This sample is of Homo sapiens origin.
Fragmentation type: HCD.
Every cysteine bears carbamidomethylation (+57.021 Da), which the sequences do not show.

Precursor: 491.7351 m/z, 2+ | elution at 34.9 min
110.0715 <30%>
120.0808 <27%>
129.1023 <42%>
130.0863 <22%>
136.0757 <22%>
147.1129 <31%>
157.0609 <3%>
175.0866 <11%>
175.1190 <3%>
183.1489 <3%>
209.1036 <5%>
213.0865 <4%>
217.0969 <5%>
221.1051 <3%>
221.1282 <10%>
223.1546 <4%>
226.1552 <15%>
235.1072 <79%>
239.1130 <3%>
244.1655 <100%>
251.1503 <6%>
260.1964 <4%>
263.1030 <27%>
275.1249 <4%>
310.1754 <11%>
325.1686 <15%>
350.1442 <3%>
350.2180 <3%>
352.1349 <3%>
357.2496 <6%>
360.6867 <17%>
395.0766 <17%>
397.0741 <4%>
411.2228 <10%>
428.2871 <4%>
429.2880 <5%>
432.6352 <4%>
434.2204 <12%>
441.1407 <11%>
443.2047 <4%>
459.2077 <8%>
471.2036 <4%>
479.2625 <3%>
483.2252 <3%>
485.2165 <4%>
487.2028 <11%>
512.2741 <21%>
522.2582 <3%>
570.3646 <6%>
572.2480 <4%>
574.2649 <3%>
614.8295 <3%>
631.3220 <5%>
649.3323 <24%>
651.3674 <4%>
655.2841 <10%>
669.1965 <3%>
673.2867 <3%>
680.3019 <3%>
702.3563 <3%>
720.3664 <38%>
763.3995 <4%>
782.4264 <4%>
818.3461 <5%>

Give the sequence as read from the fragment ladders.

The precursor's neutral mass is 981.456 Da, given m/z 491.7351 and charge 2+.

y ladder, read from the C-terminal end, beginning with water plus a proton (19.018):
y1 147.1129: +128.0951 = K
y2 310.1754: +163.0625 = Y
y3 411.2228: +101.0474 = T
y4 512.2741: +101.0513 = T
y5 649.3323: +137.0582 = H
y6 720.3664: +71.0341 = A
Remainder from the last y ion to MH+: 262.10 = tentatively D + F, or M + M, order unknown

b series, reading in from the N-terminus, initial value a proton (1.007):
b2 263.1030: +262.0957 = tentatively D + F, or M + M, order unknown
b4 471.2036: +208.1006 = tentatively A + H, order unknown
b5 572.2480: +101.0444 = T
b6 673.2867: +101.0387 = T
Mass difference, last b ion to MH+ minus H2O: 291.17 = tentatively K + Y, order unknown

Reading, N- to C-terminus: (262.0957 Da)AHTTYK (unresolved stretches are given as masses).

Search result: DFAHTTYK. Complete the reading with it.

- DF: calculated 262.095, observed 262.0957
The whole peptide comes to 981.456 Da, against 981.456 measured.

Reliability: 99%
Assignments:
immonium H: 110.0715
immonium F: 120.0808
y1-H2O: 129.1023
y1-NH3: 130.0863
immonium Y: 136.0757
y1: 147.1129
internal AH: 209.1036
internal HT-H2O: 221.1051
a2: 235.1072
internal HT: 239.1130
b2: 263.1030
y2: 310.1754
y5^2: 325.1686
y6^2: 360.6867
y3: 411.2228
y7^2: 434.2204
a4: 443.2047
b4: 471.2036
parent-NH3^2: 483.2252
y4: 512.2741
b5: 572.2480
y5-H2O: 631.3220
y5: 649.3323
b6-H2O: 655.2841
b6: 673.2867
y6-H2O: 702.3563
y6: 720.3664
b7-H2O: 818.3461